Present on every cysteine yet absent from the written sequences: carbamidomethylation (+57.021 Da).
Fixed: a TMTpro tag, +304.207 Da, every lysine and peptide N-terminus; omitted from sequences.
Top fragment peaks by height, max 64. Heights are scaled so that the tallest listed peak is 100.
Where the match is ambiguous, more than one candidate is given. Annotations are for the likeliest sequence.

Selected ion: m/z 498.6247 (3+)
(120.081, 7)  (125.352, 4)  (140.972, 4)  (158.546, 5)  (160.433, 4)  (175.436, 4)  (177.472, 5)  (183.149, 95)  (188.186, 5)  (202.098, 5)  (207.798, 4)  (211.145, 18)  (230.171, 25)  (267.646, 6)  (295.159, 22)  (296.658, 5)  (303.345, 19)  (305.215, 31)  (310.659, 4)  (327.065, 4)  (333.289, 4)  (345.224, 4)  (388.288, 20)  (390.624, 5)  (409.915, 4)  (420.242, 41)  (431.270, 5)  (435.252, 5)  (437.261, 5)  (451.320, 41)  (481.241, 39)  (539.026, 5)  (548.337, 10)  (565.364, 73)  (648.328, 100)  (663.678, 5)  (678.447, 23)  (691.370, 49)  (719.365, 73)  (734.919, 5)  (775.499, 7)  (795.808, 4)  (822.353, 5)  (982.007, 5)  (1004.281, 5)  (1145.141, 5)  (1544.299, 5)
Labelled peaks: 451.320 y1 +K, 565.364 y2 +N, 678.447 y3 +I, 775.499 y4 +P, 420.242 b1 +D, 648.328 b4 +NGG, 719.365 b5 +A, 548.337 y2-NH3, 691.370 a5, 183.149 int. PI-CO, 211.145 int. PI, 305.215 cleaved tag
Proposed peptides:
- DNGGAPINK: secure
Chemical formula: C52[13C]14H110N14[15N]4O20
Calculated mass: 1492.8495 Da
Error: +1.9 ppm
Share of listed intensity explained: 68%
Bonds covered: 6 of 8
Species: Rattus norvegicus
Neutral mass: 1492.852 Da
Order not fixed by the main ion series: N2-G4

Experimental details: Sample species: Rattus norvegicus. The sample: material: whole brain. Digestion of the proteins employed trypsin. Spectra were recorded on Orbitrap Fusion using HCD fragmentation.